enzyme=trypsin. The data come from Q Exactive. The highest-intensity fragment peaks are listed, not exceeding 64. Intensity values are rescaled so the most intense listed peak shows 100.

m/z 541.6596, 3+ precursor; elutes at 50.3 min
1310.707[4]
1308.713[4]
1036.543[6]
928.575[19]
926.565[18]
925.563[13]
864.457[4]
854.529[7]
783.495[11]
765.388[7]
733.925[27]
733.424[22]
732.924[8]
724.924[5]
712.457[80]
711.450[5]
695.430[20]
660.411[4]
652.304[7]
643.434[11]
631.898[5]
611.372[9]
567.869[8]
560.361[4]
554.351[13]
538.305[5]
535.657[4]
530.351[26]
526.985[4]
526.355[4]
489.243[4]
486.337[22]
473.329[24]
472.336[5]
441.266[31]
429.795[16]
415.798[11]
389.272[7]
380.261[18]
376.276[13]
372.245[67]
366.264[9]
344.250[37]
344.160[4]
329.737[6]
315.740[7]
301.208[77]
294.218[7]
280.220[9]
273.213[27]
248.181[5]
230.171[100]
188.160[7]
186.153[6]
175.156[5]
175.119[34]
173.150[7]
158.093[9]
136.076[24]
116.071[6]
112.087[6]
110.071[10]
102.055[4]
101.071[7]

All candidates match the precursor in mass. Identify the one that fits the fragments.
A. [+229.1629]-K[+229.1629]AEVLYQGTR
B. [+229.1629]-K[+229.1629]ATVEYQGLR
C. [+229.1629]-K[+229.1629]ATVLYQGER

[+229.1629]-K[+229.1629]ATVLYQGER (C).

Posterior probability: 99%
Matched peaks:
* 101.071 = Q immonium
* 102.055 = E immonium
* 112.087 = R-NH3 immonium
* 136.076 = Y immonium
* 158.093 = y1-NH3
* 175.119 = y1
* 230.171 = whole tag
* 294.218 = b1(2+)
* 329.737 = b2(2+)
* 344.160 = y3-NH3
* 380.261 = b3(2+)
* 429.795 = b4(2+)
* 486.337 = b5(2+)
* 489.243 = y4
* 535.657 = precursor-H2O(3+)
* 567.869 = b6(2+)
* 631.898 = b7(2+)
* 652.304 = y5
* 660.411 = b8(2+)
* 724.924 = b9(2+)
* 765.388 = y6
* 864.457 = y7
* 1036.543 = y9